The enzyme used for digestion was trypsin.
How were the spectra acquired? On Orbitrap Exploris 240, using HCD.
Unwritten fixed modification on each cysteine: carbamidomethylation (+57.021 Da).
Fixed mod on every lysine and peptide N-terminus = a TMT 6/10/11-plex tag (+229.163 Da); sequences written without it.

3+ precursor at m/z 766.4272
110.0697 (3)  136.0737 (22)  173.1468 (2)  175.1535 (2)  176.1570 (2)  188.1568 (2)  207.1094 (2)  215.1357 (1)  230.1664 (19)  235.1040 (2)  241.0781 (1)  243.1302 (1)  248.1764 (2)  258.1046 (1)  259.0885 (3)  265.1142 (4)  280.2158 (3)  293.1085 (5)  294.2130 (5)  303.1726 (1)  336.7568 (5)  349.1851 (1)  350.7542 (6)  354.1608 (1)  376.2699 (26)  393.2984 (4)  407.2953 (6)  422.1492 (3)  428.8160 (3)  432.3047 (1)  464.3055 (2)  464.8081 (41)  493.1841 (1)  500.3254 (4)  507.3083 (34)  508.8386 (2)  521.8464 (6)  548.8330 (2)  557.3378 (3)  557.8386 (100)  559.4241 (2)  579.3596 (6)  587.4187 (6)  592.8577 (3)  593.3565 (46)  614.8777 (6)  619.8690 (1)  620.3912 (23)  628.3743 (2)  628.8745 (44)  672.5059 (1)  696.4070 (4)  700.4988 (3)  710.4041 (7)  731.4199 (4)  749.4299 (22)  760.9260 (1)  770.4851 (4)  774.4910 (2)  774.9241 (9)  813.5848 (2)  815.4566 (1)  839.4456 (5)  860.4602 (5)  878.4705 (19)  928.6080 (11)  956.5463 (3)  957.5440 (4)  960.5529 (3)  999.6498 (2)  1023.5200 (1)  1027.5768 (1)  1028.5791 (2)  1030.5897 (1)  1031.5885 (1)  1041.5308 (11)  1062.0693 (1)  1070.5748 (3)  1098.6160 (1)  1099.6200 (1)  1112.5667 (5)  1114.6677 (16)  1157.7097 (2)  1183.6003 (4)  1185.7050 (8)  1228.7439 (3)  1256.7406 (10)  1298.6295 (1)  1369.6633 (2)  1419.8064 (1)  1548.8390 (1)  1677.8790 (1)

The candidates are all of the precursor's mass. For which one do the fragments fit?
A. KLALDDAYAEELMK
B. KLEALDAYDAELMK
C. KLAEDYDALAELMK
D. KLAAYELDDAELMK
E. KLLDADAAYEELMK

Answer: E, KLLDADAAYEELMK. Count of matched b and y ions: 24 for A, 12 for B, 12 for C, 12 for D and 32 for E.

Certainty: 0.99
Peak assignments:
557.8386: b6(2+)
593.3565: b7(2+)
628.8745: b8(2+)
464.8081: b4(2+)
507.3083: y2
376.2699: y1
620.3912: y3
749.4299: y4
136.0737: Y immonium
230.1664: whole tag
878.4705: y5
1114.6677: b6
1041.5308: y6
928.6080: b4
1256.7406: b8
774.9241: b10(2+)
1185.7050: b7
710.4041: b9(2+)
587.4187: b1
350.7542: b2(2+)
407.2953: b3(2+)
294.2130: b1(2+)
1112.5667: y7
293.1085: internal-YE
860.4602: y5-H2O
839.4456: b11(2+)
500.3254: b5(2+)
265.1142: internal-YE-CO
1183.6003: y8
731.4199: y4-H2O
700.4988: b2
259.0885: internal-EE
422.1492: internal-YEE
1228.7439: a8
1369.6633: y10
207.1094: internal-AY-CO
813.5848: b3
235.1040: internal-AY
999.6498: b5
1157.7097: a7
548.8330: b6-H2O(2+)
559.4241: a1
619.8690: b8-H2O(2+)
215.1357: internal-EL-CO
241.0781: internal-EE-H2O
258.1046: internal-ADA
672.5059: a2
1548.8390: b10
1298.6295: y9
1419.8064: b9
1023.5200: y6-H2O
1677.8790: b11
493.1841: internal-AYEE
243.1302: internal-EL